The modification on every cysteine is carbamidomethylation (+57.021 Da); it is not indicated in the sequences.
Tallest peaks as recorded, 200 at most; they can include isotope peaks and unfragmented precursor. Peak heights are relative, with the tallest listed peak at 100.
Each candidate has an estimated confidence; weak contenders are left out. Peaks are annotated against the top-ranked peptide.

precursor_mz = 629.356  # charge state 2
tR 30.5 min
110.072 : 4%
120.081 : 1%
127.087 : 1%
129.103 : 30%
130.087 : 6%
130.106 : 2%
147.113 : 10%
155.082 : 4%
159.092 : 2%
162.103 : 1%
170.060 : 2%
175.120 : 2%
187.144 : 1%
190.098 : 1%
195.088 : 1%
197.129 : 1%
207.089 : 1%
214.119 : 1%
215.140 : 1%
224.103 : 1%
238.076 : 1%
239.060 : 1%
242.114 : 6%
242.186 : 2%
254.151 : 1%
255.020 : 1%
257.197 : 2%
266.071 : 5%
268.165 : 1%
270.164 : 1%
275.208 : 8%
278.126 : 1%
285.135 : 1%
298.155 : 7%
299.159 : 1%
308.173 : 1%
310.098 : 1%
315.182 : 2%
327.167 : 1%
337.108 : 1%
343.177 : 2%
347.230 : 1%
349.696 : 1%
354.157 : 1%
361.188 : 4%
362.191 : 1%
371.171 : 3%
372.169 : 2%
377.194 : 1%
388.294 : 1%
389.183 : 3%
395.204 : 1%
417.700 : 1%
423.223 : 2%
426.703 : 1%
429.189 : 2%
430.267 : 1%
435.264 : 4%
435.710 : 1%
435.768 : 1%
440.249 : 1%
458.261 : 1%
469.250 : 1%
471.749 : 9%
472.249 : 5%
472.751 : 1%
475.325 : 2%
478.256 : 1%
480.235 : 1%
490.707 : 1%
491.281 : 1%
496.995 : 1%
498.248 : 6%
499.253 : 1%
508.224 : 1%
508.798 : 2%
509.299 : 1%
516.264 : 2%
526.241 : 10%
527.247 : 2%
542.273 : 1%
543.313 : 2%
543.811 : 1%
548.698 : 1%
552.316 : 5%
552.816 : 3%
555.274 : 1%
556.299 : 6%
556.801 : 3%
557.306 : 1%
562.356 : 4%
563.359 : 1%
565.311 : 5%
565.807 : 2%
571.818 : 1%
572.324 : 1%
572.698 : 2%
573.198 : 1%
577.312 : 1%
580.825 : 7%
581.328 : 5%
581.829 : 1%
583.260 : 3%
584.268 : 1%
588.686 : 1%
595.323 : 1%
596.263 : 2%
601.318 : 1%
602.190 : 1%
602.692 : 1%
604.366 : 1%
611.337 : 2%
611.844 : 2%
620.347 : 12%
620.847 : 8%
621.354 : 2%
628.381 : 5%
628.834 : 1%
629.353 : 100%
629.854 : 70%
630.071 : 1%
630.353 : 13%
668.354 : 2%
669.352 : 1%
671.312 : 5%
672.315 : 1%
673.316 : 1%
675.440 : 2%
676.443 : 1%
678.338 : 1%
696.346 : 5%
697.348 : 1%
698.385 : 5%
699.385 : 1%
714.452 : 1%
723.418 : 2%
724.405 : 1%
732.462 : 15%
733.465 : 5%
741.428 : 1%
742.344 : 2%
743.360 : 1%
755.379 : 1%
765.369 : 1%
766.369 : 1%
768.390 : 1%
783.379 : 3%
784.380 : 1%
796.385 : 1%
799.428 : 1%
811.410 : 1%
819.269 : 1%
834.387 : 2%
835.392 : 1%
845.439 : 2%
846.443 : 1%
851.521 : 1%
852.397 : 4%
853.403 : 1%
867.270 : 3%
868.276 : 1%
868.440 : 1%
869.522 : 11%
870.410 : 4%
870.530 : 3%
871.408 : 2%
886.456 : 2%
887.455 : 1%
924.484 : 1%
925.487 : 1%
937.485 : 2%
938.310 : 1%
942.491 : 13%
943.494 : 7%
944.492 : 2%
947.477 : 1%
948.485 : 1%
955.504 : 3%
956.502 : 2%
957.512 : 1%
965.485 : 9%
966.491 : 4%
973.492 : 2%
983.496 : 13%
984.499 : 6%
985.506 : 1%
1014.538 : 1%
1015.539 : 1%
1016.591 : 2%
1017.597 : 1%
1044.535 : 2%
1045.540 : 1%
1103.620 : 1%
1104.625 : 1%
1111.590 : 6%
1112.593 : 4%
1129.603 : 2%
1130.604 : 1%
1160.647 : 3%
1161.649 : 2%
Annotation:
- y1, 147.113
- y2, 275.208
- y3, 388.294
- y4, 475.325
- y5, 562.356
- y6, 675.440
- y7, 732.462
- y8, 869.522
- y8²⁺, 435.264
- y9, 1016.591
- y9²⁺, 508.798
- y10, 1103.620
- y10²⁺, 552.316
- y11, 1160.647
- y11²⁺, 580.825
- b2, 155.082
- b3, 242.114
- b4, 389.183
- b5, 526.241
- b6, 583.260
- b7, 696.346
- b8, 783.379
- b9, 870.410
- b9²⁺, 435.710
- b10, 983.496
- b11, 1111.590
- b11²⁺, 556.299
- y1-H2O, 129.103
- y1-NH3, 130.087
- y2-H2O, 257.197
- y7-H2O, 714.452
- y10-H2O²⁺, 543.313
- y11-H2O²⁺, 571.818
- b3-H2O, 224.103
- b4-H2O, 371.171
- b7-H2O, 678.338
- b8-H2O, 765.369
- b9-H2O, 852.397
- b9-H2O²⁺, 426.703
- b10-H2O, 965.485
- a2, 127.087
- a3, 214.119
- a4, 361.188
- a5, 498.248
- a7, 668.354
- a8, 755.379
- a10, 955.504
- parent-H2O²⁺, 620.347
- parent²⁺, 629.353
- internal HG, 195.088
- internal LK, 242.186
- internal FH, 285.135
- internal HGL, 308.173
- internal SFH-H2O, 354.157
- internal SFH, 372.169
- internal HGLS, 395.204
- internal GSFH, 429.189
- Imm-H, 110.072
- Imm-F, 120.081
- y1-H2O M+1, 130.106
- a4 M+1, 362.191
- y8²⁺ M+1, 435.768
- a5 M+1, 499.253
- y9²⁺ M+1, 509.299
- b5 M+1, 527.247
- y10-H2O²⁺ M+1, 543.811
- y10²⁺ M+1, 552.816
- b11²⁺ M+1, 556.801
- b11²⁺ M+2, 557.306
- y5 M+1, 563.359
- y11-H2O²⁺ M+1, 572.324
- y11²⁺ M+1, 581.328
- y11²⁺ M+2, 581.829
- b6 M+1, 584.268
- parent-H2O²⁺ M+1, 620.847
- parent-H2O²⁺ M+2, 621.354
- parent²⁺ M+1, 629.854
- parent²⁺ M+2, 630.353
- a7 M+1, 669.352
- y6 M+1, 676.443
- b7 M+1, 697.348
- y7 M+1, 733.465
- b8-H2O M+1, 766.369
- b8 M+1, 784.380
- b9-H2O M+1, 853.403
- y8 M+1, 870.530
- b9 M+1, 871.408
- a10 M+1, 956.502
- a10 M+2, 957.512
- b10-H2O M+1, 966.491
- b10 M+1, 984.499
- b10 M+2, 985.506
- y9 M+1, 1017.597
- y10 M+1, 1104.625
- b11 M+1, 1112.593
- y11 M+1, 1161.649
What it could be:
  PGSFHGLSSLKK (0.99)
Theoretical neutral mass: 1256.6877 Da
Intensity explained: 75%
Bonds covered: 11 of 11
Protein: Leucine-rich repeat-containing protein 4 (LRRC4, Q9HBW1)
Measured neutral mass: 1256.697 Da
Residues whose order the peaks leave open: none
Probably mixed in: LTASSTPPTLDR/2 at m/z 629.84, with y1 175.120, b2 215.140, y6 698.385, y7 799.428, y9 973.492, y10 1044.535

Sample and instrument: The sample was taken from Homo sapiens. For digestion, trypsin was used. Fragmentation was carried out by HCD.